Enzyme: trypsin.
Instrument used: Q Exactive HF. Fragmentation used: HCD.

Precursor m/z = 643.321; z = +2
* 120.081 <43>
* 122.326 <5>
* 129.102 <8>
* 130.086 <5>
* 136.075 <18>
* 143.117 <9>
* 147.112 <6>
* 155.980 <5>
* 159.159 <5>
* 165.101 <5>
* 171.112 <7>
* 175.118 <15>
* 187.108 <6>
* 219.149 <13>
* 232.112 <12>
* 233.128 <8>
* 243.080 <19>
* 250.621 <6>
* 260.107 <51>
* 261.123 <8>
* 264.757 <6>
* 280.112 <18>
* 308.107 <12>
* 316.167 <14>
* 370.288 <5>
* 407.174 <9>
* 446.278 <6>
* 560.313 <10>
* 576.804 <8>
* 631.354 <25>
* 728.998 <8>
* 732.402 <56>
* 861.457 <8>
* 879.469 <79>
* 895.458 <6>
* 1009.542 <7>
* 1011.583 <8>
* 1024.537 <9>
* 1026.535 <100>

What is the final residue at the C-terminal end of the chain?
Arginine, written R.

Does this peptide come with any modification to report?
Reportable modification: yes; carbamidomethylation on C2.

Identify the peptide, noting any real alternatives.
- VC[Carbamidomethyl]FFTANGITR	very high, 99%

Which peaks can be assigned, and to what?
175.118 is y1, 446.278 is y4, 560.313 is y5, 631.354 is y6, 732.402 is y7, 879.469 is y8, 1026.535 is y9, 260.107 is b2, 407.174 is b3, 861.457 is y8-H2O, 232.112 is a2, 143.117 is internal GI-CO, 171.112 is internal GI, 280.112 is internal C[Carbamidomethyl]F-CO, 308.107 is internal C[Carbamidomethyl]F, 120.081 is imm(F)

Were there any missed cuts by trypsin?
Count: 0.

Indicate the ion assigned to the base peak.
m/z: 1026.535 | Ion: y9 | Description: the last 9 residues (FFTANGITR), charge 1+